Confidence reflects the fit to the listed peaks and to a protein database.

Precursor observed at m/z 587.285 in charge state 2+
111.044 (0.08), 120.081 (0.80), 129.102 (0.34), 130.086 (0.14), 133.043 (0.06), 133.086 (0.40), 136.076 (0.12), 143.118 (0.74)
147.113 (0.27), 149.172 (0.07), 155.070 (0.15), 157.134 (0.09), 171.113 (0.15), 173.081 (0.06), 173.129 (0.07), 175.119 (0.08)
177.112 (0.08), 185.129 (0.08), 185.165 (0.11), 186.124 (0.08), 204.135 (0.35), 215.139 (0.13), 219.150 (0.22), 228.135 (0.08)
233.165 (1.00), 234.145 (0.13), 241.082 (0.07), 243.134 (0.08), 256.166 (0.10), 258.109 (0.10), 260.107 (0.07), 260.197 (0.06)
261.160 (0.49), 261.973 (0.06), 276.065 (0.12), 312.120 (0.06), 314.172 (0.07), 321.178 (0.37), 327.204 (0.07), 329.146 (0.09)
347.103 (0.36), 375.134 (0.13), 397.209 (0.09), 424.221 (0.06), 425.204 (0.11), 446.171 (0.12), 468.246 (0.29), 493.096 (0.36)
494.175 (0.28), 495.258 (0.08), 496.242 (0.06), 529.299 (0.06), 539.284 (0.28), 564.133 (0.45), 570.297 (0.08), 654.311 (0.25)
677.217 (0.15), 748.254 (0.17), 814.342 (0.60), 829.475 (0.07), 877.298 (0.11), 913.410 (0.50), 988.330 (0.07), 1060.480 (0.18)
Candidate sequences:
#1 IFVC[+57.0215]DAFSSK [0.99]
Modified residues: carbamidomethylation on C4; Calculated mass: 1172.5536 Da; Intensity explained: 54%; Backbone bonds with an ion: 9 of 9; Protein: Phenazine biosynthesis protein, PhzF family (phzF, D5RB85); Position in protein: 10-19; Taxon: Fusobacterium nucleatum; Residues whose order the peaks leave open: none
Annotation:
111.044 (0.08) unknown, 120.081 (0.80) imm(F), 129.102 (0.34) y1-H2O, 130.086 (0.14) y1-NH3, 133.043 (0.06) imm(C(cam)), 133.086 (0.40) unknown, 136.076 (0.12) unknown, 143.118 (0.74) unknown
147.113 (0.27) y1, 149.172 (0.07) unknown, 155.070 (0.15) unknown, 157.134 (0.09) unknown, 171.113 (0.15) unknown, 173.081 (0.06) unknown, 173.129 (0.07) unknown, 175.119 (0.08) unknown
177.112 (0.08) unknown, 185.129 (0.08) unknown, 185.165 (0.11) unknown, 186.124 (0.08) unknown, 204.135 (0.35) unknown, 215.139 (0.13) unknown, 219.150 (0.22) unknown, 228.135 (0.08) unknown
233.165 (1.00) a2, 234.145 (0.13) y2, 241.082 (0.07) unknown, 243.134 (0.08) unknown, 256.166 (0.10) unknown, 258.109 (0.10) unknown, 260.107 (0.07) int VC[+57.0215], 260.197 (0.06) unknown
261.160 (0.49) b2, 261.973 (0.06) unknown, 276.065 (0.12) int C[+57.0215]D, 312.120 (0.06) unknown, 314.172 (0.07) unknown, 321.178 (0.37) y3, 327.204 (0.07) unknown, 329.146 (0.09) unknown
347.103 (0.36) int C[+57.0215]DA, 375.134 (0.13) int VC[+57.0215]D, 397.209 (0.09) unknown, 424.221 (0.06) unknown, 425.204 (0.11) unknown, 446.171 (0.12) int VC[+57.0215]DA, 468.246 (0.29) y4, 493.096 (0.36) unknown
494.175 (0.28) int C[+57.0215]DAF, 495.258 (0.08) unknown, 496.242 (0.06) unknown, 529.299 (0.06) unknown, 539.284 (0.28) y5, 564.133 (0.45) unknown, 570.297 (0.08) unknown, 654.311 (0.25) y6
677.217 (0.15) unknown, 748.254 (0.17) unknown, 814.342 (0.60) y7, 829.475 (0.07) unknown, 877.298 (0.11) unknown, 913.410 (0.50) y8, 988.330 (0.07) unknown, 1060.480 (0.18) y9

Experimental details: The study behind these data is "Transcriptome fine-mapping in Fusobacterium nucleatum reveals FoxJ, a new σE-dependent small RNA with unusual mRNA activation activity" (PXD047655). Taxon: Fusobacterium nucleatum subsp. nucleatum ATCC 23726. The proteins were cleaved with trypsin. Measured on Orbitrap Fusion (HCD).